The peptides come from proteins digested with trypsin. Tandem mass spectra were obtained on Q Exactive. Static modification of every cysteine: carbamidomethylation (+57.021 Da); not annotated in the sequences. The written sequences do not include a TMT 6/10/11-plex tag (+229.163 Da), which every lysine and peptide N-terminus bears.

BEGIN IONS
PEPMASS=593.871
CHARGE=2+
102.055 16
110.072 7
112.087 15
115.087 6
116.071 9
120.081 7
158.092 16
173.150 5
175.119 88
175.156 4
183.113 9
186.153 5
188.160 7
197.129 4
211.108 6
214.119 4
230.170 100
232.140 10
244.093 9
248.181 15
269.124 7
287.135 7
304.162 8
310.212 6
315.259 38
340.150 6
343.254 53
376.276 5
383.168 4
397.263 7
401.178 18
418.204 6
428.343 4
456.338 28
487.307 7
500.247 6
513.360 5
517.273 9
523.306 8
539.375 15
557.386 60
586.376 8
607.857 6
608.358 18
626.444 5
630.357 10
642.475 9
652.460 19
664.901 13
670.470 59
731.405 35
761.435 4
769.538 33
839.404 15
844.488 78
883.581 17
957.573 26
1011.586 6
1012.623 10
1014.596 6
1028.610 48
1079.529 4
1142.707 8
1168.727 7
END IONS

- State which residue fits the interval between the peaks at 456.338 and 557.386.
  Difference 101.048, in line with threonine (T) (residue mass 101.048).

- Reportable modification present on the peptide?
  No reportable modification.

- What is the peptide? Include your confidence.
  IITIVNER - 0.99

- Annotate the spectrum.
  102.055: imm. E, 112.087: imm. R-NH3, 158.092: y1-NH3, 175.119: y1, 214.119: int VN, 230.170: intact tag, 244.093: int NE, 287.135: y2-NH3, 304.162: y2, 315.259: a1, 343.254: b1, 401.178: y3-NH3, 418.204: y3, 428.343: a2, 456.338: b2, 500.247: y4-NH3, 517.273: y4, 539.375: b3-H2O, 557.386: b3, 630.357: y5, 642.475: a4, 652.460: b4-H2O, 670.470: b4, 731.405: y6, 769.538: b5, 844.488: y7, 883.581: b6, 1012.623: b7

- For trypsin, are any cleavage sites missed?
  No.

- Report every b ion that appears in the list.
  b1, b2, b3, b4, b5, b6 and b7.